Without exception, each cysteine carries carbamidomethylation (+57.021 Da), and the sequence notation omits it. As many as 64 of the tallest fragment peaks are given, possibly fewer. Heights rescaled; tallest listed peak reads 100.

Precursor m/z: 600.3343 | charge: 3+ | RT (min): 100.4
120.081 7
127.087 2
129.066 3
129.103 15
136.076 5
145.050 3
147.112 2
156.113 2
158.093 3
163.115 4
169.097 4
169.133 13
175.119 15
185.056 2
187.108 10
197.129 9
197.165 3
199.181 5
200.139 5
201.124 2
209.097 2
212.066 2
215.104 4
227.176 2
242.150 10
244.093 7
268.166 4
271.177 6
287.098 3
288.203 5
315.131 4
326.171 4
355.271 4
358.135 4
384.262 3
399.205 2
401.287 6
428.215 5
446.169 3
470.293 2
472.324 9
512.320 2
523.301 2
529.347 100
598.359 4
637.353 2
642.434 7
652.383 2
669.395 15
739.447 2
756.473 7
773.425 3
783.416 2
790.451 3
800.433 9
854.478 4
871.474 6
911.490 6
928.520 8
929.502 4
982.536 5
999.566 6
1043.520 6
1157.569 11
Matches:
- KLLDQAMAGDNIGALLR (confidence 0.99)
Modified residues: none
Chemical formula: C77H135N23O24S
Monoisotopic mass: 1797.9771 Da
Share of listed intensity explained: 74%
Order not fixed by the main ion series: K1-L3, G9-D10
Peak identities: internal AG (129.07) | y1-NH3 (158.09) | b3-H2O++ (169.13) | y1 (175.12) | internal LL-CO (199.18) | internal LL (227.18) | internal IGA (242.15) | internal DQ (244.09) | y2-NH3 (271.18) | internal GDN (287.10) | y2 (288.20) | internal DQA (315.13) | b3 (355.27) | internal AGDN (358.14) | y3-NH3 (384.26) | y3 (401.29) | internal LDQA (428.22) | internal DQAM (446.17) | b4 (470.29) | y4 (472.32) | y5-NH3 (512.32) | y5 (529.35) | b5 (598.36) | y6 (642.43) | b6 (669.40) | y7-NH3 (739.45) | y7 (756.47) | b7 (800.43) | y8-NH3 (854.48) | b8 (871.47) | y9-NH3 (911.49) | y9 (928.52) | y10-NH3 (982.54) | y10 (999.57) | b10 (1043.52) | b11 (1157.57)

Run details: Sample conditions: organism: Clostridium kluyveri-dominated enrichment culture; material: cell pellet; medium: mineral medium. Proteolytic enzyme: trypsin. Spectra were acquired by HCD fragmentation; the instrument was Q Exactive.